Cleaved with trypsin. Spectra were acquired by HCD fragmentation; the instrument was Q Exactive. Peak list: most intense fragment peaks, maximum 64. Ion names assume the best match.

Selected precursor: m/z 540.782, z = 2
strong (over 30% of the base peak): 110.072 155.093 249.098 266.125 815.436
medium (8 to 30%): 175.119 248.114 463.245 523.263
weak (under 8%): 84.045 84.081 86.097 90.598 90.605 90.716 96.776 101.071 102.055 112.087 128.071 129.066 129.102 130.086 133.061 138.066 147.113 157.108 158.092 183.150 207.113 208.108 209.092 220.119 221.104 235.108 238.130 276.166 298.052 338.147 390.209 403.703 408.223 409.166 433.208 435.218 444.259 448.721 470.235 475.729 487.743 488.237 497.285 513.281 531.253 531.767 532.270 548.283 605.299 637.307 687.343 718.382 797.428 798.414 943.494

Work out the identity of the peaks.
84.045 immonium Q-17, 86.097 immonium L/I, 101.071 immonium Q, 110.072 immonium H, 112.087 immonium R-17, 157.108 y1-18, 158.092 y1-17, 175.119 y1, 238.130 a2, 248.114 b2-18, 249.098 b2-17, 266.125 b2, 390.209 y3, 408.223 y8^2, 463.245 y9-18^2, 531.253 y5-17, 532.270 precursor-17^2, 548.283 y5, 605.299 y6, 718.382 y7, 797.428 y8-18, 798.414 y8-17, 815.436 y8, 943.494 y9

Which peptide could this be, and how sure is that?
HQPLGGTSQR 0.99

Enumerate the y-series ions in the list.
y1, y3, y5, y6, y7, y8 and y9.